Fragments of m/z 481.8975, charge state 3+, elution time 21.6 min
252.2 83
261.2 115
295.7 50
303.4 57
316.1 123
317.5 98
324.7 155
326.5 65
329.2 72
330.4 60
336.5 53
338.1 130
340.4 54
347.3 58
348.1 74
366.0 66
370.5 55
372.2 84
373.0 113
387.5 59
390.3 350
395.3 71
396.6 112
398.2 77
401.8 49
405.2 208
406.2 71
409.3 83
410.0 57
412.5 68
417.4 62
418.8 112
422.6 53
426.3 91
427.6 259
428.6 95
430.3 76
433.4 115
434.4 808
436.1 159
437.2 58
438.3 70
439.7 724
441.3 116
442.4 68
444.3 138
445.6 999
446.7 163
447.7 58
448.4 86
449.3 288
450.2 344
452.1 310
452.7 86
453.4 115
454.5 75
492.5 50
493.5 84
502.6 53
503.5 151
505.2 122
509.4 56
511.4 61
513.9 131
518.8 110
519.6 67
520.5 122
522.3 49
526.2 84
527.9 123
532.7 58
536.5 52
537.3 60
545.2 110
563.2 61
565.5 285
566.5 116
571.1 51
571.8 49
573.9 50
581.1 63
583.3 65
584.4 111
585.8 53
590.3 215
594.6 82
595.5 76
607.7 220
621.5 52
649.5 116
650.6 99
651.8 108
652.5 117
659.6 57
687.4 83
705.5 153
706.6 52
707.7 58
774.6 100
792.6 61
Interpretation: KYISC[+57.0215]SDSLENK
Confidence: 99%
Also possible: none found
Modified residues: carbamidomethylation on C5
Mass error: -0.3 ppm
Measured neutral mass: 1442.671 Da
Residues whose order the peaks leave open: K1-I3, N11-K12
Marked peaks:
mz,ion
261.2,y2
390.3,y3
492.5,b4
503.5,y4
520.5,y9 2+
527.9,b9 2+
590.3,y5
649.5,b11 2+ or y11-H2O 2+
652.5,b5
705.5,y6
706.6,y6 M+1
792.6,y7

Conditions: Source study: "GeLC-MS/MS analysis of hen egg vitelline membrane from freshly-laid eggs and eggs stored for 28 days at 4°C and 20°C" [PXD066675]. Sample: Gallus gallus. The sample: strain: Lohmann Tradition laying hens; material: egg vitelline membrane; time: 28 days storage; treatment: storage at 4 °C. The protease used was trypsin. Note that the instrument was LTQ Orbitrap Velos. Fragments were measured at unit resolution, so match them within 0.5 m/z.